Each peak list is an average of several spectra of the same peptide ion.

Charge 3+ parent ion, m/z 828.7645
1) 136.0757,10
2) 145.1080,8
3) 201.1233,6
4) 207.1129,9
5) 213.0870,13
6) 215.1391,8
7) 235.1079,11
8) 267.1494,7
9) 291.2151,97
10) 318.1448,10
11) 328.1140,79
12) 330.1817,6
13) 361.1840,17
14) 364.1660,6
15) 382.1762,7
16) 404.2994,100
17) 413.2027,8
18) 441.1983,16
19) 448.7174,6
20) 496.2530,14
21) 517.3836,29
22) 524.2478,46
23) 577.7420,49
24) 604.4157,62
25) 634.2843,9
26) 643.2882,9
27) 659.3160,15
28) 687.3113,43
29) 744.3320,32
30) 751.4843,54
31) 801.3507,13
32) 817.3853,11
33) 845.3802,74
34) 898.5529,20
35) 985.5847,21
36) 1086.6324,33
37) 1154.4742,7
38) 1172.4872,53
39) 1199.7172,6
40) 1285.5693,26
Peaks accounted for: Y immonium = 136.08, cleaved tag = 145.11, internal SI = 201.12, internal SF-CO = 207.11, internal PD = 213.09, internal IT = 215.14, internal SF = 235.11, y1 = 291.22, internal PDD = 328.11, b2 = 361.18, internal SFF-H2O = 364.17, internal SFF = 382.18, y2 = 404.30, internal PDDL = 441.20, a3 = 496.25, y3 = 517.38, b3 = 524.25, y4 = 604.42, a4 = 659.32, b4 = 687.31, b5 = 744.33, y5 = 751.48, a6 = 817.39, b6 = 845.38, y6 = 898.55, y7 = 985.58, y8 = 1086.63, b9-H2O = 1154.47, b9 = 1172.49, y9 = 1199.72, b10 = 1285.57
Candidate: [iTRAQ4plex]-SEYYGTPDDLITSFFSIIK[iTRAQ4plex] 0.99
Modifications: an iTRAQ 4-plex tag on the N-terminus and an iTRAQ 4-plex tag on K19 | Intensity explained: 89% | Order taken from the database: S1-E2, P7-D9

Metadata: Organism: Plasmodium falciparum. For these spectra the fragmentation method was HCD.